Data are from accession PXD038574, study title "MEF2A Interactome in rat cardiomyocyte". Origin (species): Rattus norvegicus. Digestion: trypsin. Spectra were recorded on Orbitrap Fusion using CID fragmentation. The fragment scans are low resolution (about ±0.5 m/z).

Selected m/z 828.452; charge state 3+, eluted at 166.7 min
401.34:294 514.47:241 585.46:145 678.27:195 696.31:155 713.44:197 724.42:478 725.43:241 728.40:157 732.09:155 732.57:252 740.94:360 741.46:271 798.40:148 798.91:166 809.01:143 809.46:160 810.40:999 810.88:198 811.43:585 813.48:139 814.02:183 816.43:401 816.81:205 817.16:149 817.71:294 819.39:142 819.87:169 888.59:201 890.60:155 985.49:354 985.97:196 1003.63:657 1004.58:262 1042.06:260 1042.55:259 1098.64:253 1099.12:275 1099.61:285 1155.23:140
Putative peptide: (+304.21)-GIQTLADPGSFDSSAFALLLR (90%)
Mods: an iTRAQ 8-plex tag on the N-terminus
Theoretical neutral mass: 2482.3374 Da
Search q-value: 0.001
Organism: Rattus norvegicus
Neutral mass: 2482.334 Da
Residues the ladder does not order: G1-L5, P8-F11, D12-S13, S14-A15
Peak assignments: y3 (401.34) | y4 (514.47) | y5 (585.46) | y6 (732.57) | y8 (890.60) | y14²⁺ (740.94) | y15²⁺ (798.40) | b5 (817.71) | b6 (888.59) | b7 (1003.63) | b11²⁺ (696.31) | b17²⁺ (985.49) | b18²⁺ (1042.06) | b19²⁺ (1098.64) | b20²⁺ (1155.23) | y14-H2O²⁺ (732.09) | b7 13C (1004.58)